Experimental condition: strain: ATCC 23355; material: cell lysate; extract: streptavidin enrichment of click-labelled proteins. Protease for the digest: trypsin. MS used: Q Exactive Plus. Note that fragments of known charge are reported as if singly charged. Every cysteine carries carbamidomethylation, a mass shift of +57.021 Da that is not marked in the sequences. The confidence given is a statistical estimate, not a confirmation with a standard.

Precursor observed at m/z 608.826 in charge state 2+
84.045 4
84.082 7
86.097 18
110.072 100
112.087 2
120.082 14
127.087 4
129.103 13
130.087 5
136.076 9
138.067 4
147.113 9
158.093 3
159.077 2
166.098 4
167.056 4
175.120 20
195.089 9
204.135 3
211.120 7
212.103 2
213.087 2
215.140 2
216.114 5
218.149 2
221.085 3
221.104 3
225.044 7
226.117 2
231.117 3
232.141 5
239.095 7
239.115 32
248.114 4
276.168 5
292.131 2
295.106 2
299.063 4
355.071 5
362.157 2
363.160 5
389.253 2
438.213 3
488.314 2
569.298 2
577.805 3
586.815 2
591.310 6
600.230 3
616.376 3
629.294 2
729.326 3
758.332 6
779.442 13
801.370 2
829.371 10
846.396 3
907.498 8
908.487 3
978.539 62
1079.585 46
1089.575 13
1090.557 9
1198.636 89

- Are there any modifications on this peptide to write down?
  No modification to report.

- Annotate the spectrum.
  84.045: Imm-Q-NH3, 86.097: Imm-L/I, 110.072: Imm-H, 112.087: Imm-R-NH3, 136.076: Imm-Y, 158.093: y1-NH3, 175.120: y1, 211.120: a2, 215.140: internal LT, 221.104: b2-H2O, 239.115: b2, 276.168: y2, 292.131: b5-H2O++, 389.253: y3, 438.213: b4, 488.314: y4, 616.376: y5, 729.326: b6, 779.442: y6, 907.498: y7, 978.539: y8, 1079.585: y9

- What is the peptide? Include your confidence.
  HTAQYQVLTR
Match probability: 99%

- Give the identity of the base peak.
  That's Imm-H at m/z 110.072, in other words the immonium ion of histidine.

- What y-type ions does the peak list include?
  y1, y2, y3, y4, y5, y6, y7, y8 and y9.

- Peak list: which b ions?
  b2, b4 and b6.

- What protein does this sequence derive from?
  Beta-lactamase regulator AmpE (ampE, A0A7H8UA07), residues 229 to 238.